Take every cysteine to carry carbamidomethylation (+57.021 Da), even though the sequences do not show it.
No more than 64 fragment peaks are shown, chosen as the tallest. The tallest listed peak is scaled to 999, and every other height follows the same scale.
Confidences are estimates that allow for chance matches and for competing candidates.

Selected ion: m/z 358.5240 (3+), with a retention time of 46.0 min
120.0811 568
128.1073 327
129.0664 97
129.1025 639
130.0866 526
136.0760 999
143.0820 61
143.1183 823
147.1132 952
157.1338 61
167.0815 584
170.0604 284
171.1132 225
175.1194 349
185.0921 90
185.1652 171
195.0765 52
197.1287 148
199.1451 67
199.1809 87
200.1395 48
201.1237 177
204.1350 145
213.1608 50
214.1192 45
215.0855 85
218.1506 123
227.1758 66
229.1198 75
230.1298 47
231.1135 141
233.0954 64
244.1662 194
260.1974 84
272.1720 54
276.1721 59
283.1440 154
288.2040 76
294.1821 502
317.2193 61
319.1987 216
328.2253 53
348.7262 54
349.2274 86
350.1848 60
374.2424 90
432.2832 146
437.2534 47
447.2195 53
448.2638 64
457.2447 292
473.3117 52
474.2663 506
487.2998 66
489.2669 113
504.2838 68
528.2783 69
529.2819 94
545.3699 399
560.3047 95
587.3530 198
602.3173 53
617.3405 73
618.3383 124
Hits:
  QFVNHMGLK (99%)
Formula: C48H76N14O12S
Monoisotopic mass: 1072.5488 Da
Explained intensity: 24%
Cleavages seen: 5 of 8
From protein: Spondin-1 (A0A8R2ALG5)
Precursor neutral mass: 1072.550 Da
Order not fixed by the main ion series: Q1-V3, N4-H5
Annotated peaks: y1 147.1132, y1-H2O 129.1025, immonium F 120.0811, y1-NH3 130.0866, y2 260.1974, y4 448.2638, y3 317.2193, y6++ 350.1848

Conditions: The sample was prepared from Bombyx mori. Digestion protease: trypsin. Precursors were fragmented using HCD; instrument: Orbitrap Exploris 480.